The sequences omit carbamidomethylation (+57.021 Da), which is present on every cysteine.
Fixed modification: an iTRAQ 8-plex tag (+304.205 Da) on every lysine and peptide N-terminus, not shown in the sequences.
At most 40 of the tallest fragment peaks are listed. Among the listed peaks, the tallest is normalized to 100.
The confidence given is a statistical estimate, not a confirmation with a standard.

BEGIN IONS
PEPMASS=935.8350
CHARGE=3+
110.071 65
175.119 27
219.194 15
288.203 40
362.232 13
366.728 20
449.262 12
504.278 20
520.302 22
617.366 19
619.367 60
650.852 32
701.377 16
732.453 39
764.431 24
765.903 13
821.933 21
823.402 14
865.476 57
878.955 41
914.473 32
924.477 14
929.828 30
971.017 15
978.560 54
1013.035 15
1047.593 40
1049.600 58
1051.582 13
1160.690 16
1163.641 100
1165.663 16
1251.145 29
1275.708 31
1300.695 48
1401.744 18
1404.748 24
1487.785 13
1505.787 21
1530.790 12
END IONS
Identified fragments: 175.119 (y1), 288.203 (y2), 504.278 (y4), 617.366 (y5), 764.431 (y6), 865.476 (y7), 978.560 (y8), 1049.600 (y9), 1163.641 (y10), 1300.695 (y11), 650.852 (y11 2+), 1401.744 (y12), 701.377 (y12 2+), 1530.790 (y13), 765.903 (y13 2+), 823.402 (y14 2+), 362.232 (b1), 449.262 (b2), 520.302 (b3), 619.367 (b4), 732.453 (b5), 1047.593 (b8), 1160.690 (b9), 1275.708 (b10), 1404.748 (b11), 1505.787 (b12), 821.933 (b13 2+), 878.955 (b14 2+), 914.473 (b15 2+), 971.017 (b16 2+), 1487.785 (b12-H2O), 1013.035 (b17-NH3 2+), 1251.145 (b21-NH3 2+), 929.828 (prec-H2O 3+), 110.071 (Imm-H)
Match: GSAVISDLLDETHNALTFLSEIR
Estimated confidence: 99%
Molecular formula: C116[13C]7H201N32[15N]O41; Calculated mass: 2804.4863 Da; Cleavages seen: 19 of 22; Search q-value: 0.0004; Observed mass: 2804.483 Da; Order not fixed by the main ion series: S6-L8, S20-E21

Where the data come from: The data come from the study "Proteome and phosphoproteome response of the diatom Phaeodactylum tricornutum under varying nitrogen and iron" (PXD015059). The sample analysed here came from Phaeodactylum tricornutum. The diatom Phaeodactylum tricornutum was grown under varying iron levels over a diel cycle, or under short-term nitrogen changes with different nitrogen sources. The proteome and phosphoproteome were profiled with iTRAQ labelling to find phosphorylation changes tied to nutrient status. Sample details: material: cells. Protease: trypsin. The mass spectrometer was LTQ Orbitrap Velos.